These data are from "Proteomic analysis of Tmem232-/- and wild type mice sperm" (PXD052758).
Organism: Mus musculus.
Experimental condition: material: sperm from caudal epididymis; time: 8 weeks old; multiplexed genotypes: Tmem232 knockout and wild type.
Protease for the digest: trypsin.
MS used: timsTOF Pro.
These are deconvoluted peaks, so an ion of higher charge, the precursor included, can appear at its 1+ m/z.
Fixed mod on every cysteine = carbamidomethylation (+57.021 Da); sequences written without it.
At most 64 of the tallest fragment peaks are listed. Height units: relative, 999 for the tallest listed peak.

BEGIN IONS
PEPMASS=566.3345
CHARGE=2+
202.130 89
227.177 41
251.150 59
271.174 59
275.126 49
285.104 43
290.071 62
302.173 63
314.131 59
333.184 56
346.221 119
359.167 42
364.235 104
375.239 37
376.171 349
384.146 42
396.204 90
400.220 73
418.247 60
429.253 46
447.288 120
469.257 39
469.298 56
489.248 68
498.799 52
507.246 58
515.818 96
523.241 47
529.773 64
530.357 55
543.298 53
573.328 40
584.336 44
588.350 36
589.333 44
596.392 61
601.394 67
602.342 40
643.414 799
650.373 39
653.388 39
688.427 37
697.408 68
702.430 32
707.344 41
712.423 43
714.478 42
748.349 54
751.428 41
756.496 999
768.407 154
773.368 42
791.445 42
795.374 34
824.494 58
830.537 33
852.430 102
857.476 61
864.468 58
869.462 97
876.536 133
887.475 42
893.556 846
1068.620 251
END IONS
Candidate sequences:
* THHILIELR 99%
PTMs: none
Molecular formula: C51H86N16O13
Precursor error: -1.4 ppm
Backbone bonds with an ion: 5 of 8
Protein: Tumor-associated calcium signal transducer 2 (Tacstd2, Q8BGV3)
Species: Mus musculus
Matched peaks:
  756.496 y6
  893.556 y7
  643.414 y5
  376.171 b3
  876.536 y7-NH3
  447.288 y7^2
  364.235 int(HIL)
  515.818 y8^2
  400.220 y3-NH3
  489.248 b4
  697.408 b6-H2O
  251.150 int(HI)
  271.174 y2-NH3
  469.298 int(ILIE)
  275.126 int(HH)
  584.336 b5-H2O
  227.177 int(IL)
  602.342 b5